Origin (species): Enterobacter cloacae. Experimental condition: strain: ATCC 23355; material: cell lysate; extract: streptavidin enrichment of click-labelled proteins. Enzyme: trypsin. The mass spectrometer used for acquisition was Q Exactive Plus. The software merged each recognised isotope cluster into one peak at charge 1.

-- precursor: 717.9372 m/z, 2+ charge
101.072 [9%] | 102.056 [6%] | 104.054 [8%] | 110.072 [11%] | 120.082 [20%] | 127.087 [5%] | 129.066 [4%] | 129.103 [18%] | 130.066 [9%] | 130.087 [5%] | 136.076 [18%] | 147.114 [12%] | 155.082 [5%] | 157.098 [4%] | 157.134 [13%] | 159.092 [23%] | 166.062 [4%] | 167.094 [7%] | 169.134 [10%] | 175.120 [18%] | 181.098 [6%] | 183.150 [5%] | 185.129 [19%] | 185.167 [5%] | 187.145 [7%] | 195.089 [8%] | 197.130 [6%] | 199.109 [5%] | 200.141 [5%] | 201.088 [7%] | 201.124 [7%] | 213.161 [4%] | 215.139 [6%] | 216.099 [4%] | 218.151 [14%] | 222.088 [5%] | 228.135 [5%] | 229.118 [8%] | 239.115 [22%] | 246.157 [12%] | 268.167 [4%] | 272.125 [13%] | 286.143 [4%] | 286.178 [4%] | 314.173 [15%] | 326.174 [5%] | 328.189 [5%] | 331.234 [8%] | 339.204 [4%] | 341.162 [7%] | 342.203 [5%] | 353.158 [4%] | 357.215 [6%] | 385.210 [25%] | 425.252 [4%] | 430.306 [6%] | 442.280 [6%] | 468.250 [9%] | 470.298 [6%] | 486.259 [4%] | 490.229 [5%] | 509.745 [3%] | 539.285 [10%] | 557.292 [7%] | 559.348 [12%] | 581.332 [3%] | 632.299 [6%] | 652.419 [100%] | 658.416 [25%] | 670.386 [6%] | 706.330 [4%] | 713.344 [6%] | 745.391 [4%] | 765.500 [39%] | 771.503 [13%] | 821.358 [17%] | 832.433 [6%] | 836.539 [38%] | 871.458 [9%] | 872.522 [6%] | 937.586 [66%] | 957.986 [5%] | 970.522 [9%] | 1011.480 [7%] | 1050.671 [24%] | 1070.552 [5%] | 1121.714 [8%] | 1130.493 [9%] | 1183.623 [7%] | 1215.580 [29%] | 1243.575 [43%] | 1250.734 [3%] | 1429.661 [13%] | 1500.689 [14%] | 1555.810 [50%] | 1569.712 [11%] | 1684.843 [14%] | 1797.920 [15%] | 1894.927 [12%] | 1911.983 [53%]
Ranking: {"IAEALTALPLPVAR": 0.99}
Mods: none
Chemical formula: C66H115N17O18
Intensity explained: 35%
Backbone bonds with an ion: 10 of 13
Protein: DNA 3'-5' helicase (helD, A0A7H8UII8)
Explained peaks: {"y1": 175.120, "y2": 246.157, "y4": 442.280, "y6": 652.419, "y7": 765.500, "y8": 836.539, "y9": 937.586, "y10": 1050.671, "y11": 1121.714, "b2": 185.129, "b3": 314.173, "b4": 385.210, "b7": 670.386, "y4-NH3": 425.252, "b6-H2O": 581.332, "a2": 157.134, "a3": 286.178, "a4": 357.215, "int(PVA)": 268.167, "int(AEA)": 272.125, "imm E": 102.056}